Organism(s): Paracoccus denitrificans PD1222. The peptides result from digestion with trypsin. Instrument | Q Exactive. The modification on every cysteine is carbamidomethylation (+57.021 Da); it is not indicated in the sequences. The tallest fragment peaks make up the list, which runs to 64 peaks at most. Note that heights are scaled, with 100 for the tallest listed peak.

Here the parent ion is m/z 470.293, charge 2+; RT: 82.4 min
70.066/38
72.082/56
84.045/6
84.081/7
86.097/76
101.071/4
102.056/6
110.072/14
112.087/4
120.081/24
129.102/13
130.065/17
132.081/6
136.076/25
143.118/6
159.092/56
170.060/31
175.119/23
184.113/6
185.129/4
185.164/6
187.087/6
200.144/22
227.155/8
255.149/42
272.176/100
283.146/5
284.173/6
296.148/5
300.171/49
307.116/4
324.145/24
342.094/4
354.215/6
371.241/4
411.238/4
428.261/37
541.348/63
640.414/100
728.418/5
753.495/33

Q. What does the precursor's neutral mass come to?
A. Multiplying (m/z − 1.00728) by 2 gives a neutral mass of 938.571 Da.

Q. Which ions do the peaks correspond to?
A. 640.414 is y6, 272.176 is a2, 86.097 is imm L/I, 541.348 is y5, 159.092 is imm W, 72.082 is imm V, 300.171 is b2, 70.066 is imm P, 428.261 is y4, 753.495 is y7, 175.119 is y1, 354.215 is y3-NH3, 411.238 is y4-NH3, 112.087 is imm R-NH3, 371.241 is y3

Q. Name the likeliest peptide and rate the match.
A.
1) WLVLGPVR (confidence 0.99)